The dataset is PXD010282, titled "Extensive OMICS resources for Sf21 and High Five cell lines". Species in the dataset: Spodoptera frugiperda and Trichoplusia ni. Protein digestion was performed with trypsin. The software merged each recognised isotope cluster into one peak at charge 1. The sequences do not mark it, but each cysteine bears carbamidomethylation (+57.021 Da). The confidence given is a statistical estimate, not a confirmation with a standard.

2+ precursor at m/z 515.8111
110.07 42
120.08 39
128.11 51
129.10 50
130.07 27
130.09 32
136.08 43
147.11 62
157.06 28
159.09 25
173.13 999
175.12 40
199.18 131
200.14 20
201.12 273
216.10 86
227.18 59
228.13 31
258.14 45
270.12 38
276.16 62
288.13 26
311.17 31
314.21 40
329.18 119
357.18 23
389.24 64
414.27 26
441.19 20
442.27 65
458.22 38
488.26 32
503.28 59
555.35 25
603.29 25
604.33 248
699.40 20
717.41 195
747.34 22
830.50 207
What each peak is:
  147.11 y1 +K
  276.16 y2 +E
  389.24 y3 +L
  503.28 y4 +N
  604.33 y5 +T
  717.41 y6 +I
  830.50 y7 +I
  201.12 b2 +SI
  314.21 b3 +I
  129.10 y1-H2O
  130.09 y1-NH3
  258.14 y2-H2O
  699.40 y6-H2O
  173.13 a2
  199.18 II-CO internal
  200.14 NL-CO internal
  216.10 TN internal
  227.18 II internal
  228.13 NL internal
  311.17 ITN-H2O internal
  329.18 ITN internal
  357.18 NLE internal
  442.27 IITN internal
  458.22 TNLE internal
Possible sequences:
- SIIITNLEK (0.99)
PTMs: none
Chemical formula: C46H83N11O15
Explained intensity: 85%
Cleavages seen: 7 of 8
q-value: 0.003
Termini: one end was not made by the enzyme